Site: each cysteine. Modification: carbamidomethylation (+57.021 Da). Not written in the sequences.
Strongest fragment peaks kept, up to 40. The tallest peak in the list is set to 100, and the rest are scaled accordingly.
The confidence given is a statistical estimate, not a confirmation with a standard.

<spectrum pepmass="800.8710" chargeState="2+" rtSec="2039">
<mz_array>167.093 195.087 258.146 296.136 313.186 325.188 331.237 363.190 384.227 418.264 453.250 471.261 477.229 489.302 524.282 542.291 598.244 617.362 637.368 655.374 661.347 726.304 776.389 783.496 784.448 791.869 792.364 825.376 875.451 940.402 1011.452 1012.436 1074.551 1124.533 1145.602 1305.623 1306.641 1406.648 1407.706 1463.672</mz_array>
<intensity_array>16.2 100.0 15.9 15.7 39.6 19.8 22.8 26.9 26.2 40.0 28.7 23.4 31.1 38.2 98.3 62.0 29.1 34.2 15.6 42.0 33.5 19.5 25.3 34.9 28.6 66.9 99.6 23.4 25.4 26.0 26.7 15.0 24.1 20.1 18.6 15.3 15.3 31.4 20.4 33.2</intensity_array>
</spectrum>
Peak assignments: y3 +SEK at 363.190 | y4 +N at 477.229 | y6 +AL at 661.347 | y7 +D at 776.389 | y8 +V at 875.451 | y10 +AQ at 1074.551 | y11 +A at 1145.602 | y12 +C at 1305.623 | y13 +T at 1406.648 | y14 +G at 1463.672 | b2 +HG at 195.087 | b3 +T at 296.136 | b6 +CAA at 598.244 | b7 +Q at 726.304 | b8 +V at 825.376 | b9 +D at 940.402 | b10 +A at 1011.452 | b11 +L at 1124.533 | y2-H2O at 258.146 | a2 at 167.093 | p-H2O++ at 791.869 | p-NH3++ at 792.364
Putative IDs:
1. HGTCAAQVDALNSEK 0.99
Molecular formula: C64H105N21O25S
Theoretical neutral mass: 1599.7311 Da
Mass error: -2.3 ppm
Explained intensity: 54%
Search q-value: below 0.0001
Neutral mass: 1599.727 Da
Residues whose order the peaks leave open: S13-K15

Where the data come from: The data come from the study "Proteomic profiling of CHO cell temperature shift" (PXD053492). The biological material was derived from Cricetulus griseus. Sample details: strain: CHO-K1 (monoclonal antibody producing); material: cells; medium: SFM-II; treatment: temperature shift to 31 °C. Proteolysis: trypsin. MS/MS on Orbitrap Eclipse, fragmentation by HCD.